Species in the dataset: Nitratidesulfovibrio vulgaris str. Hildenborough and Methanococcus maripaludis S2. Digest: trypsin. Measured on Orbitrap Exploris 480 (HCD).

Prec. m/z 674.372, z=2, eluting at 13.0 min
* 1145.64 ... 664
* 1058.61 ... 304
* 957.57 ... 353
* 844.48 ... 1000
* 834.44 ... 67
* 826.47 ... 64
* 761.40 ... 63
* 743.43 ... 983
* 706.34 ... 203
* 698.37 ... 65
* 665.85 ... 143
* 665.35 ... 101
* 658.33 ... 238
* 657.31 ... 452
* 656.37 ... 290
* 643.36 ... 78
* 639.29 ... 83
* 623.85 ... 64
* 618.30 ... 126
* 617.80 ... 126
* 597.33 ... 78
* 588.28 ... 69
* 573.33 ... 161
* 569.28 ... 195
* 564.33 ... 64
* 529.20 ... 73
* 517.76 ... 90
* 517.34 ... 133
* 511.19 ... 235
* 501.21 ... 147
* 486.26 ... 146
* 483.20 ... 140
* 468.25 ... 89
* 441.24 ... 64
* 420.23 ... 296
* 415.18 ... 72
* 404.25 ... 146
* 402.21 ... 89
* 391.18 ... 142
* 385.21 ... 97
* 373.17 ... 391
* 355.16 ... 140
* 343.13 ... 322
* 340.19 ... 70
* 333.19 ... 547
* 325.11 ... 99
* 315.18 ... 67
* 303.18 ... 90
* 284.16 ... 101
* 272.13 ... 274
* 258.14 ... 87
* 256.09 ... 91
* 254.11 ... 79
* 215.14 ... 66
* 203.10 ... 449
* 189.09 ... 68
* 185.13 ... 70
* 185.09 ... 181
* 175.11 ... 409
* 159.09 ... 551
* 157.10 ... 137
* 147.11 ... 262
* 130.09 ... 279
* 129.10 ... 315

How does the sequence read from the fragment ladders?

Neutral precursor mass: 1346.729 Da, from m/z 674.372 at charge 2+.

The y ions, taken from the C-terminus, build up from water plus a proton (19.018):
y1 147.11: +128.09 = K
y3 404.25: +257.14 = a gap that may be E + K, or R + T (this step gives no order)
y4 517.34: +113.09 = L/I
y6 743.43: +226.09 = a gap that may be E + P (this step gives no order)
y7 844.48: +101.05 = T
y8 957.57: +113.09 = L/I
y9 1058.61: +101.04 = T
y10 1145.64: +87.03 = S
MH+ exceeds the last y ion by 202.10, corresponding to a gap that may be A + M, or C + V, or T + T (this step gives no order)

b series, read from the N-terminus, starting from a proton (1.007):
b2 203.10: +202.09 = a gap that may be A + M, or C + V, or T + T (this step gives no order)
b4 391.18: +188.08 = a gap that may be G + M, or S + T (this step gives no order)

Sequence with mass gaps: (202.09 Da)STLT(226.09 Da)L(257.14 Da)K. I and L are not distinguished.

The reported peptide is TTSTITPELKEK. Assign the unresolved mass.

202.09 = TT (calculated 202.095)
226.09 = PE (calculated 226.095)
257.14 = KE (calculated 257.138)
The peptide's calculated mass is 1346.729 Da.

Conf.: confident, 99%
Matched peaks: y7 (844.48) | y6 (743.43) | y10 (1145.64) | b2 (203.10) | a2 (175.11) | b4-18 (373.17) | y8 (957.57) | y1-18 (129.10) | y9 (1058.61) | y1-17 (130.09) | b3-18 (272.13) | y1 (147.11) | b2-18 (185.09) | y10^2+ (573.33) | b5-18 (486.26) | y3 (404.25) | b4 (391.18) | y4 (517.34) | y2-18 (258.14) | internal PELKE (597.33) | internal PEL (340.19) | internal TS (189.09) | internal TI (215.14) | y11^2+ (623.85) | y10-18^2+ (564.33) | y7-18 (826.47) | internal ITPE (441.24)